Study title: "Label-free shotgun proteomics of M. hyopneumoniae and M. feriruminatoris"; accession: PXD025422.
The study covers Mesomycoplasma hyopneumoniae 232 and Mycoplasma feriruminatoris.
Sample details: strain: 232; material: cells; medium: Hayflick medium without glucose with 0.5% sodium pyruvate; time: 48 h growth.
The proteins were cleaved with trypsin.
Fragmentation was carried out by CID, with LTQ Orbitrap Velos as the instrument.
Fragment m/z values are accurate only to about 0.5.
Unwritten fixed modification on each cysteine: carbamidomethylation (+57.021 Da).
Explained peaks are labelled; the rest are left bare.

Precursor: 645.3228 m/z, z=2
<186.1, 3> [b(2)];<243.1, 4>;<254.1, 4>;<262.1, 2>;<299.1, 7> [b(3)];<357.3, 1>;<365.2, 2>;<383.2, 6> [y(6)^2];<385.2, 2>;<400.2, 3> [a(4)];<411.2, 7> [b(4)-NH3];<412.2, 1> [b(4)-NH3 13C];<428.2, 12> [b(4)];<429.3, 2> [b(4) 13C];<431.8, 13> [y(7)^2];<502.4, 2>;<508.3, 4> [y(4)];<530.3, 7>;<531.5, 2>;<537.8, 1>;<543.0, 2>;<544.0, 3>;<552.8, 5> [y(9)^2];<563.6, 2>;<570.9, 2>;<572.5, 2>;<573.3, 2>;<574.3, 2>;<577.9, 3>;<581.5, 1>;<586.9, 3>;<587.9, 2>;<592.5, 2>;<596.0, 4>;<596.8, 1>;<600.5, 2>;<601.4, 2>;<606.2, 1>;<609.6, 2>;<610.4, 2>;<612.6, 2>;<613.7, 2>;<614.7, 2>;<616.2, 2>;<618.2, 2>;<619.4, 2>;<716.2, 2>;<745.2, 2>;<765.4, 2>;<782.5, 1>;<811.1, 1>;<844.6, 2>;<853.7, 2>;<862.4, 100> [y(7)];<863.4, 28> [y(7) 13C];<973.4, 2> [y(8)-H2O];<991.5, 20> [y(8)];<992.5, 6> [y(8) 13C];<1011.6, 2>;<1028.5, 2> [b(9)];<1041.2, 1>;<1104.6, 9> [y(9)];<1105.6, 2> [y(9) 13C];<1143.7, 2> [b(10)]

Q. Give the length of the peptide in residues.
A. Its length is 11 residues.

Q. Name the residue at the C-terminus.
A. K, lysine.

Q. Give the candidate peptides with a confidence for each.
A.
* ANLEPQEFVDK [very strong]

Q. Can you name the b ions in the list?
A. b2, b3, b4, b9 and b10.